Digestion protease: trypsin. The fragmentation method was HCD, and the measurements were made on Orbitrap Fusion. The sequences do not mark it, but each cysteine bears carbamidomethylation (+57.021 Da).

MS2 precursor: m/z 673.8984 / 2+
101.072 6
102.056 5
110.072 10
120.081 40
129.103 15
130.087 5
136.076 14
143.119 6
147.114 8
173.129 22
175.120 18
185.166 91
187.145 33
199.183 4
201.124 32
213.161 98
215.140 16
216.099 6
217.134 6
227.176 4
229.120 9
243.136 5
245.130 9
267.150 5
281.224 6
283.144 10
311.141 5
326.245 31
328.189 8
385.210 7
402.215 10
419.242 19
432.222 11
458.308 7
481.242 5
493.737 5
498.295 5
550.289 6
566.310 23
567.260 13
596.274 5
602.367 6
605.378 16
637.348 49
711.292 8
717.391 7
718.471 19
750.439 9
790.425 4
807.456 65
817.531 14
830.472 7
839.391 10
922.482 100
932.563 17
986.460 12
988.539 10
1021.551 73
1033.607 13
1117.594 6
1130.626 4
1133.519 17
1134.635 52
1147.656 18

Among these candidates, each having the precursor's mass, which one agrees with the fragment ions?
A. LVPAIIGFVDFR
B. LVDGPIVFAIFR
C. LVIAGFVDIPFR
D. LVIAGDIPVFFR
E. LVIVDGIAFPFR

E; LVIVDGIAFPFR.

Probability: 99%
Fragment assignments:
- immonium F, 120.081
- y1, 175.120
- a2, 185.166
- b2, 213.161
- int(FP-CO), 217.134
- int(FP), 245.130
- b3, 326.245
- int(IVD), 328.189
- int(IVDG), 385.210
- y3-NH3, 402.215
- y3, 419.242
- y4, 566.310
- y5, 637.348
- y6, 750.439
- y7-NH3, 790.425
- y7, 807.456
- y8, 922.482
- y9, 1021.551
- y10, 1134.635
Another precursor seems to contribute: TIFFKDDGNYK [z=2] - y1 147.114, b2 215.140, y4 481.242, y5 596.274, y7 839.391, y8 986.460